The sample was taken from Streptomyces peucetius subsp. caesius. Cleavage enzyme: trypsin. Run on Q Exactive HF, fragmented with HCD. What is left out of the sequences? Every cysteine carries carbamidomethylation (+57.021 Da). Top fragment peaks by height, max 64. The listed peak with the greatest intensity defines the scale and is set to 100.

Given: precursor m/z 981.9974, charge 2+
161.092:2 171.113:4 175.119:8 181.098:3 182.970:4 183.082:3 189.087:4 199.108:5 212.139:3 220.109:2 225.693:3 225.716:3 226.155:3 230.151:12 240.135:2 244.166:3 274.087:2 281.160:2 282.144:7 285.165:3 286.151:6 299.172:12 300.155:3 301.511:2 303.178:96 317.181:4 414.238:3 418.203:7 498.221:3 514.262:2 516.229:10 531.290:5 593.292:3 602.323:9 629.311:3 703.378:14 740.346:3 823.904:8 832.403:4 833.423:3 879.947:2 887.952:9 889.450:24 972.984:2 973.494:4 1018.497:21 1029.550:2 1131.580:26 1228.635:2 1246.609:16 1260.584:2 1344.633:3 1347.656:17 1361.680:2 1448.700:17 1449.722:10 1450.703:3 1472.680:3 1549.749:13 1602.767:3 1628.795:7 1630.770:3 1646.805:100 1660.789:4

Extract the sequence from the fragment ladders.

Neutral mass 1961.980 Da (precursor m/z 981.9974, 2+).

y ladder from the C-terminus, baseline water + proton = 19.018:
y1 175.119: +156.101 = R
y2 303.178: +128.059 = Q
y3 418.203: +115.025 = D
y4 531.290: +113.087 = L/I
y5 602.323: +71.033 = A
y6 703.378: +101.055 = T
y7 889.450: +186.072 = W
y8 1018.497: +129.047 = E
y9 1131.580: +113.083 = L/I
y10 1246.609: +115.029 = D
y11 1347.656: +101.047 = T
y12 1448.700: +101.044 = T
y13 1549.749: +101.049 = T
y14 1646.805: +97.056 = P
How far from the last y ion to MH+? 316.18 = an unresolved gap

The b ions, taken from the N-terminus, build up from a proton (1.007):
b2 189.087: +188.080 = maybe G + M, or S + T; order not shown
b3 317.181: +128.094 = K
b4 414.238: +97.057 = P
b? 832.403: +418.165 = an unresolved gap

That gives [188.080 Da]KPTTTDLEWTALDQR; these steps do not settle the rest. I and L are not distinguished.

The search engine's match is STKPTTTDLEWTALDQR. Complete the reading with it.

ST accounts for the 188.080 gap (calc. 188.080).
Whole peptide: calculated 1961.969 Da, measured 1961.980.

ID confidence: 0.99
Peak annotations: [(175.12, "y1 +R"), (303.18, "y2 +Q"), (418.20, "y3 +D"), (531.29, "y4 +L"), (602.32, "y5 +A"), (703.38, "y6 +T"), (889.45, "y7 +W"), (1018.50, "y8 +E"), (1131.58, "y9 +L"), (1246.61, "y10 +D"), (1347.66, "y11 +T"), (1448.70, "y12 +T"), (1549.75, "y13 +T"), (1646.81, "y14 +P"), (823.90, "y14++"), (887.95, "y15++ +K"), (189.09, "b2 +ST"), (317.18, "b3 +K"), (414.24, "b4 +P"), (832.40, "b8"), (285.17, "y2-H2O"), (286.15, "y2-NH3"), (514.26, "y4-NH3"), (1628.80, "y14-H2O"), (299.17, "b3-H2O"), (300.16, "b3-NH3"), (1344.63, "b12-NH3"), (161.09, "a2"), (972.98, "precursor-H2O++"), (171.11, "internal PT-CO"), (181.10, "internal PT-H2O"), (199.11, "internal PT"), (212.14, "internal TK-H2O"), (226.16, "internal KP"), (230.15, "internal TK"), (516.23, "internal PTTTD"), (629.31, "internal PTTTDL"), (973.49, "precursor-H2O++ isotope")]